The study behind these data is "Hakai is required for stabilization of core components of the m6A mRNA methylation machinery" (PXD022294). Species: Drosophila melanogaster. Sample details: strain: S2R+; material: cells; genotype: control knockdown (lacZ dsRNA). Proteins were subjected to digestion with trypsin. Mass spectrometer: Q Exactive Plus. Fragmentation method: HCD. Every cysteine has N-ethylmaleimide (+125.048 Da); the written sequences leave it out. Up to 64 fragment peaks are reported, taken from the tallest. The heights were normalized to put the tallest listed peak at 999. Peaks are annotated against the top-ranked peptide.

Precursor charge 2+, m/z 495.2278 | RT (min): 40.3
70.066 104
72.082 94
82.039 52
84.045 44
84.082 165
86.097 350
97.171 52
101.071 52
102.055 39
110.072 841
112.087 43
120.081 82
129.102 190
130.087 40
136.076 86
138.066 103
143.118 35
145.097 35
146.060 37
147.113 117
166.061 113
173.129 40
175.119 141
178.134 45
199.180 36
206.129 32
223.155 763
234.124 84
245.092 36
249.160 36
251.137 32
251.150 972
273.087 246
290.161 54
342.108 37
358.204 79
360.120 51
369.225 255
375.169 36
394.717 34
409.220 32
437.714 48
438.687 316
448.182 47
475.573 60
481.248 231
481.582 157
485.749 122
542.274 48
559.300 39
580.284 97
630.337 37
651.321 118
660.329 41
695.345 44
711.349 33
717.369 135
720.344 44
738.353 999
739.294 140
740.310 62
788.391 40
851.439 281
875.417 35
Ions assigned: {"147.113": "y1 +K", "375.169": "y2 +C", "438.687": "y6^2", "251.150": "b2 +LH", "129.102": "y1-H2O", "130.087": "y1-NH3", "223.155": "a2", "84.082": "imm(K-NH3)", "86.097": "imm(L/I)", "110.072": "imm(H)", "136.076": "imm(Y)"}
Suggested sequence: LHYSNCK
Probability correct: 95%
Other contenders: nothing close
PTMs: only the fixed ones
Formula: C43H64N12O13S
Theoretical neutral mass: 988.4437 Da
Mass error: -2.6 ppm
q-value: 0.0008
Species: Drosophila melanogaster
Residues the ladder does not order: Y3-N5
Likely co-fragmented peptide: HLSAGGGFSR, 2+, precursor 494.75. Ions: y1 175.119, b4 409.220, b7 580.284, y7 651.321, y8 738.353, y9 851.439